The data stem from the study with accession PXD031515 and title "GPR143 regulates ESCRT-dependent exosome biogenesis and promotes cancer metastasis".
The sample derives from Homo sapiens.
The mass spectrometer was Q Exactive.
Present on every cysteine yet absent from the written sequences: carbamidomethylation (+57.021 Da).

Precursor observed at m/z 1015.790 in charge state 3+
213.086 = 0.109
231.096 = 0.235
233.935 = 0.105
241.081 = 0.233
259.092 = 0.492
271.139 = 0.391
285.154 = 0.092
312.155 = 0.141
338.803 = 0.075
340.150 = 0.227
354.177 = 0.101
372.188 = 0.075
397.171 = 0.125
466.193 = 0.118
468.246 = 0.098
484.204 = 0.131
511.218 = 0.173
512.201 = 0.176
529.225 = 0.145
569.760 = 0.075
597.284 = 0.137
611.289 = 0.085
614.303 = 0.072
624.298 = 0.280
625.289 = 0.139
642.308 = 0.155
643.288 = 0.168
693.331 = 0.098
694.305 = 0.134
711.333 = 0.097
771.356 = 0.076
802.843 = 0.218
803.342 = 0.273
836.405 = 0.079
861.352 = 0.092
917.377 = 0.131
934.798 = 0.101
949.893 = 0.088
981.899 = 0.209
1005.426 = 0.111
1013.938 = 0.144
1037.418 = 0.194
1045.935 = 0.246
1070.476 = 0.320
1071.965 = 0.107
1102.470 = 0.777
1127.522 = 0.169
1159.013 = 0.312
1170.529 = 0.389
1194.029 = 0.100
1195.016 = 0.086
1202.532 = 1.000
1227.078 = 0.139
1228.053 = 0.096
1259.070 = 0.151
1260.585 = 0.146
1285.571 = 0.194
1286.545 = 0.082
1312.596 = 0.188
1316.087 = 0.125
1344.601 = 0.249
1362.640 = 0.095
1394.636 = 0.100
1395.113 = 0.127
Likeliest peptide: EEVGNISILQENDFGDFGM[+15.9949]DDREIMR, toss-up; else EEVGNISILQENDFGDFGMDDREIM[+15.9949]R, toss-up
These differ only in where the modification sits.
Measured neutral mass: 3044.348 Da
Annotated peaks under the best match:
231.10 a2+
241.08 b2-H2O+
259.09 b2+
271.14 int(VGN)
285.15 int(GNI)
340.15 b3-H2O+
372.19 int(GNIS)
397.17 b4-H2O+
511.22 b5-H2O+
512.20 b5-NH3+
529.23 b5+
611.29 y10-CH4SO++
624.30 b6-H2O+
642.31 b6+
643.29 y10++
711.33 b7-H2O+
802.84 y13++
803.34 y13++ 13C
917.38 y15++
949.89 y16-CH4SO++
981.90 y16++
1013.94 y17-CH4SO++
1037.42 y17-NH3++
1045.94 y17++
1070.48 y18-CH4SO++
1102.47 y18++
1159.01 y19++
1170.53 y20-CH4SO++
1202.53 y20++
1227.08 y21-CH4SO++
1259.07 y21++
1285.57 y10+
1312.60 y23-CH4SO++
1316.09 y22++
1344.60 y23++